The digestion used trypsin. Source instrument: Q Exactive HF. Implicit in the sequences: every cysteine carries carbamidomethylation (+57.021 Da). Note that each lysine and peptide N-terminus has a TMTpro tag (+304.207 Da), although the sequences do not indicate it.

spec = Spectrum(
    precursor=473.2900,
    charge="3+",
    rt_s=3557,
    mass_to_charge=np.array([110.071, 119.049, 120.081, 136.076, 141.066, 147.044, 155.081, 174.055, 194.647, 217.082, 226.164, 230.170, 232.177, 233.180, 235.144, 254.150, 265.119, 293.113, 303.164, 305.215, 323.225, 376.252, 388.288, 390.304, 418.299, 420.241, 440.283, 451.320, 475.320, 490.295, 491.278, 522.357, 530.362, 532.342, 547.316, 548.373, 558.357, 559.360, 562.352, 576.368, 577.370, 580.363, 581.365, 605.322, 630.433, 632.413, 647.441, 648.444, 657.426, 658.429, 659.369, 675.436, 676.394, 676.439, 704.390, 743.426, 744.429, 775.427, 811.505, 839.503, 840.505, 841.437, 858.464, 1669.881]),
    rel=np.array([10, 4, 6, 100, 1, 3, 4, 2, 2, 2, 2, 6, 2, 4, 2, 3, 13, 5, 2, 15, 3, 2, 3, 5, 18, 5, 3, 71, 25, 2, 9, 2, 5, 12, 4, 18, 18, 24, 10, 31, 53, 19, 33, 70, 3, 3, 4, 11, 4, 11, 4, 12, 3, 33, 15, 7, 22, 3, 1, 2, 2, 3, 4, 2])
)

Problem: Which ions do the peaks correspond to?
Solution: 451.32 = y1 +K; 226.16 = y1²⁺; 580.36 = y2 +E; 743.43 = y3 +Y; 418.30 = b1 +L; 475.32 = b2 +G; 576.37 = b3 +T; 675.44 = b4 +V; 562.35 = y2-H2O; 558.36 = b3-H2O; 657.43 = b4-H2O; 390.30 = a1; 548.37 = a3; 647.44 = a4; 265.12 = internal YE-CO; 293.11 = internal YE; 136.08 = imm(Y); 305.22 = cleaved tag

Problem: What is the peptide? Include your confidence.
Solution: LGTVYEK, probability 0.99

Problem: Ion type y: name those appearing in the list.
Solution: y1, y2 and y3.

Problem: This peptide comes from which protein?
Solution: Heat shock 70 kDa protein 4L (Hspa4l, F7F2F3), residues 814 to 820.

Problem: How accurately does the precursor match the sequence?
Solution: We calculate m/z 473.2897, so the error is +0.6 ppm.

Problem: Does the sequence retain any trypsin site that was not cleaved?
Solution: The peptide contains none.